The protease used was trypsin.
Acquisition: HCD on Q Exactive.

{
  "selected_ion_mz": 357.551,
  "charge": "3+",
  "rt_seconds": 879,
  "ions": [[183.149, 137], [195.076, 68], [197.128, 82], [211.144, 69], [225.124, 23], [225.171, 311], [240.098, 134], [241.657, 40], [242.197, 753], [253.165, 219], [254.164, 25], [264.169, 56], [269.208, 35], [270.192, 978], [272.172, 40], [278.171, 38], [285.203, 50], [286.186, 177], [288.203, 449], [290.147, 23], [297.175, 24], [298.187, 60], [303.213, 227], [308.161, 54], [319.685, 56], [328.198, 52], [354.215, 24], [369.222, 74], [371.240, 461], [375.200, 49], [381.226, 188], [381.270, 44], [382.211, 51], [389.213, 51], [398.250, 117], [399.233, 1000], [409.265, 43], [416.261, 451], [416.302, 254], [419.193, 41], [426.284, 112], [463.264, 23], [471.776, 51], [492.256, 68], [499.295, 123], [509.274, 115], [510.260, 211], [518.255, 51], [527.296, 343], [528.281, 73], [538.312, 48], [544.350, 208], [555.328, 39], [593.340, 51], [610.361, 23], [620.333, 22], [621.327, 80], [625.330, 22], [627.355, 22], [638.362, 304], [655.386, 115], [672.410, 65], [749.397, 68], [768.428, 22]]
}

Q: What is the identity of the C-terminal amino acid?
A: That is lysine (K).

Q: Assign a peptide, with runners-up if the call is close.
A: RIEQQLRK
Est. probability: 90%

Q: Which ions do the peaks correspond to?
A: y2 (303.213) | y3 (416.302) | y4 (544.350) | y5 (672.410) | b2 (270.192) | b3 (399.233) | b4 (527.296) | b6 (768.428) | y2-18 (285.203) | y2-17 (286.186) | y4-17^2 (264.169) | y5-17 (655.386) | y5-17^2 (328.198) | b2-17 (253.165) | b3-18 (381.226) | b3-17 (382.211) | b4-18 (509.274) | b4-17 (510.260) | a2 (242.197) | a3 (371.240) | a4 (499.295) | int(QLR) (398.250)

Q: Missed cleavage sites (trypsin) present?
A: 2, located after R1 and R7.

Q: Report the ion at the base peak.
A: That's b3 at m/z 399.233, in other words the first 3 residues (RIE), charge 1+.